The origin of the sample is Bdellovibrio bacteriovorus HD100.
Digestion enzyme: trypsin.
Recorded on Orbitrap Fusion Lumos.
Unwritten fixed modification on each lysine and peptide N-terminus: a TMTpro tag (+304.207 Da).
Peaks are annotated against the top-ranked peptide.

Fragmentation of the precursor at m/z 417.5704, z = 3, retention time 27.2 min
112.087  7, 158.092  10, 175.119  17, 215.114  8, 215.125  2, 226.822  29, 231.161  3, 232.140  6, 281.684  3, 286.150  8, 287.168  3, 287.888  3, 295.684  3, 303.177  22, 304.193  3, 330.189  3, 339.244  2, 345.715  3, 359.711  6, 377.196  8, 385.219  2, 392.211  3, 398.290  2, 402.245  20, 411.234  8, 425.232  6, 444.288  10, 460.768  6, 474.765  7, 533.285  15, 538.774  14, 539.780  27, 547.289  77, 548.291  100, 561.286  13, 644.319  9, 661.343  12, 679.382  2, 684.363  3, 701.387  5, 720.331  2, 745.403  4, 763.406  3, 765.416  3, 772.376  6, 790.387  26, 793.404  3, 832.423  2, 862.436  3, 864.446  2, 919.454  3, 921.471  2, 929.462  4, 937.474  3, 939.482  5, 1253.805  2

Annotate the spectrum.
175.119 y1, 232.140 y2, 303.177 y3, 402.245 y4, 533.285 y5, 661.343 y6, 790.387 y7, 231.161 b1^2, 295.684 b2^2, 359.711 b3^2, 425.232 b4^2, 474.765 b5^2, 158.092 y1-NH3, 215.114 y2-NH3, 286.150 y3-NH3, 385.219 y4-NH3, 644.319 y6-NH3, 772.376 y7-H2O, 287.168 b2-NH3^2, 701.387 b3-NH3, 832.423 b4-NH3, 112.087 imm(R-NH3)

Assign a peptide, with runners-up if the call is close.
REQMVAGR (confidence 0.99)